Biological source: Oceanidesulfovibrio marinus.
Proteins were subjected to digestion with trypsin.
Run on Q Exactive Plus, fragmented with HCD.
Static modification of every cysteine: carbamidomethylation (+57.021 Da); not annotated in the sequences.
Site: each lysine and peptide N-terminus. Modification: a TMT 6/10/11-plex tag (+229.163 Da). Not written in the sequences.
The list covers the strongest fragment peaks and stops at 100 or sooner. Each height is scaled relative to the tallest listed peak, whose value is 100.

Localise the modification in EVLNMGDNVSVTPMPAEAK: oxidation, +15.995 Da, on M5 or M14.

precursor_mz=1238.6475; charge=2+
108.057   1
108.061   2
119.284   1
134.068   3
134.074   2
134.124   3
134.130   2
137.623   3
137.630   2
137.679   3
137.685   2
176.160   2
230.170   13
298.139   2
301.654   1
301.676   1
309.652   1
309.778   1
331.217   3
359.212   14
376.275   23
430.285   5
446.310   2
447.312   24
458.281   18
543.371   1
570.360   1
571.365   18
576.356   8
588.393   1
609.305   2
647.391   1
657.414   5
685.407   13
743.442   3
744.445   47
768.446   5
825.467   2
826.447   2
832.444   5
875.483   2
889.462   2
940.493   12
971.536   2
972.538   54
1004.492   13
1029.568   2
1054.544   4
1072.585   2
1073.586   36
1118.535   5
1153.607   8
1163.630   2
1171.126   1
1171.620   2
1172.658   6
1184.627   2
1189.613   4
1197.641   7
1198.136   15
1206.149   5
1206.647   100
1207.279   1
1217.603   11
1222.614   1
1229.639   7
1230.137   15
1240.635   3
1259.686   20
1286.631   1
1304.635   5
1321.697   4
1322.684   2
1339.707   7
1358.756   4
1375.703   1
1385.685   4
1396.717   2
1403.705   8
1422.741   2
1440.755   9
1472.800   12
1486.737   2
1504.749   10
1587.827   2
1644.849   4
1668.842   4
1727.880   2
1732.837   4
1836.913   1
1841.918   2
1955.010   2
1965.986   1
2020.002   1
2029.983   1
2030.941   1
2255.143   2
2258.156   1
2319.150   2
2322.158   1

M5 fits y7 at 972.538, y8 at 1073.586 and y10 at 1259.686; the alternative, M14, fails to. EVLNM[+15.9949]GDNVSVTPMPAEAK, with M5 as the site.

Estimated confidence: almost certain, 99%
Marked peaks: {"230.17": "cleaved tag", "298.14": "PAE internal", "331.22": "a1", "359.21": "b1", "376.28": "y1", "430.29": "a2", "447.31": "y2", "458.28": "b2", "543.37": "a3", "571.37": "b3", "576.36": "y3", "647.39": "y4", "657.41": "a4", "685.41": "b4", "744.45": "y5", "768.45": "b5-CH4SO", "825.47": "b6-CH4SO", "832.44": "b5", "875.48": "y6", "889.46": "b6", "940.49": "b7-CH4SO", "972.54": "y7", "1004.49": "b7", "1073.59": "y8", "1118.54": "b8", "1153.61": "b9-CH4SO", "1172.66": "y9", "1189.61": "a9", "1206.65": "prec-CH4SO^2", "1217.60": "b9", "1229.64": "prec-H2O^2", "1230.14": "prec-NH3^2", "1240.64": "b10-CH4SO", "1259.69": "y10", "1286.63": "b10-H2O", "1304.64": "b10", "1339.71": "b11-CH4SO", "1358.76": "y11", "1375.70": "a11", "1385.69": "b11-H2O", "1403.71": "b11", "1440.76": "b12-CH4SO", "1472.80": "y12", "1486.74": "b12-H2O", "1504.75": "b12", "1587.83": "y13", "1644.85": "y14", "1668.84": "b14-CH4SO", "1727.88": "y15-CH4SO", "1732.84": "b14", "1841.92": "y16-CH4SO", "1955.01": "y17-CH4SO", "1965.99": "b17-CH4SO", "2029.98": "b17"}